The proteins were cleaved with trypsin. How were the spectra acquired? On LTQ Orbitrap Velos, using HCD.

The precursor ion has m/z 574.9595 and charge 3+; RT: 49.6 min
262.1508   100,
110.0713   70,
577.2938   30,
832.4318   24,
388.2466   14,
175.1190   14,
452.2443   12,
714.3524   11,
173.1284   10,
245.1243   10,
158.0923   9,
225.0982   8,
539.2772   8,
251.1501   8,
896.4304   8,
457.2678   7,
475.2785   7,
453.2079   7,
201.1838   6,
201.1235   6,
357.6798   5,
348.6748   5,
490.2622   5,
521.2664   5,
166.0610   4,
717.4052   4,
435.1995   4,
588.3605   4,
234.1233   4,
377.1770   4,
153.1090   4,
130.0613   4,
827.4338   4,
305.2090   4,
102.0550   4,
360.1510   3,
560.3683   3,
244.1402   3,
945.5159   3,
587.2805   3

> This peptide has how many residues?
12 residues in total.

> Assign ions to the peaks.
175.1190: y1+ +R, 262.1508: y2+ +S, 377.1770: y3+ +D, 490.2622: y4+ +L, 577.2938: y5+ +S, 714.3524: y6+ +H, 357.6798: y6++, 827.4338: y7+ +L, 452.2443: b1+ +[+304.2054]-M[+15.9949], 539.2772: b2+ +S, 896.4304: b5+ +LED, 158.0923: y1-NH3+, 244.1402: y2-H2O+, 245.1243: y2-NH3+, 360.1510: y3-NH3+, 348.6748: y6-H2O++, 475.2785: b2-CH4SO+, 521.2664: b2-H2O+, 588.3605: b3-CH4SO+, 717.4052: b4-CH4SO+, 832.4318: b5-CH4SO+, 945.5159: b6-CH4SO+, 173.1284: internal SL-CO, 201.1235: internal SL, 225.0982: internal HS, 251.1501: internal LH, 453.2079: internal DLHS, 102.0550: E immonium, 110.0713: H immonium, 305.2090: tag ion

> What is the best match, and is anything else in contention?
[+304.2054]-M[+15.9949]SLEDLHSLDSR
P(correct): 0.99

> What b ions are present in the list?
b1, b2 and b5.